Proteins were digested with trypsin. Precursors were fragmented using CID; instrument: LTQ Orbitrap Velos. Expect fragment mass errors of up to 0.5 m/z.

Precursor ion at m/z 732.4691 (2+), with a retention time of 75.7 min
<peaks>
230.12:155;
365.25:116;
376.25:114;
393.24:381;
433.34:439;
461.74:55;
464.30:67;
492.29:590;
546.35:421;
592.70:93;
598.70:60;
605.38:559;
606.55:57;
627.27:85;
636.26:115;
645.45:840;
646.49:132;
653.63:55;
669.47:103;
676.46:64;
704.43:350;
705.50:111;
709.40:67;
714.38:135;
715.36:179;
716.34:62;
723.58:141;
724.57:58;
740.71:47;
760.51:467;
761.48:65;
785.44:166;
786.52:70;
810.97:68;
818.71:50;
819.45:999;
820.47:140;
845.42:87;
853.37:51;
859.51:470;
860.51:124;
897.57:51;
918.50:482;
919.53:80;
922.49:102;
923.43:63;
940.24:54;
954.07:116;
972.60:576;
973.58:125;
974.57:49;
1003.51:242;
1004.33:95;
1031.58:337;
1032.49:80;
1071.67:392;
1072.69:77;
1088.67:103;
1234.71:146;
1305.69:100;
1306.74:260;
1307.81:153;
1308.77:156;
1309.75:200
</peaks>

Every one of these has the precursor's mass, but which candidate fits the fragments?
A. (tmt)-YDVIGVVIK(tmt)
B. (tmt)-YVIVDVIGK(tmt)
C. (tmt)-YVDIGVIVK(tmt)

Candidate B, (tmt)-YVIVDVIGK(tmt). Matched b and y ion counts: 4 for A, 16 for B and 6 for C.

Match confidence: confident, 99%
Explained peaks:
a1 365.25
y1 376.25
b1 393.24
y2 433.34
a2 464.30
b2 492.29
y3 546.35
b3 605.38
b3 isotope 606.55
y4 645.45
y4 isotope 646.49
a4 676.46
b4 704.43
b4 isotope 705.50
prec-18(2+) 723.58
y5 760.51
y5 isotope 761.48
b5 819.45
b5 isotope 820.47
y6 859.51
y6 isotope 860.51
b6 918.50
b6 isotope 919.53
y7 972.60
y7 isotope 973.58
b7 1031.58
b7 isotope 1032.49
y8 1071.67
y8 isotope 1072.69
b8 1088.67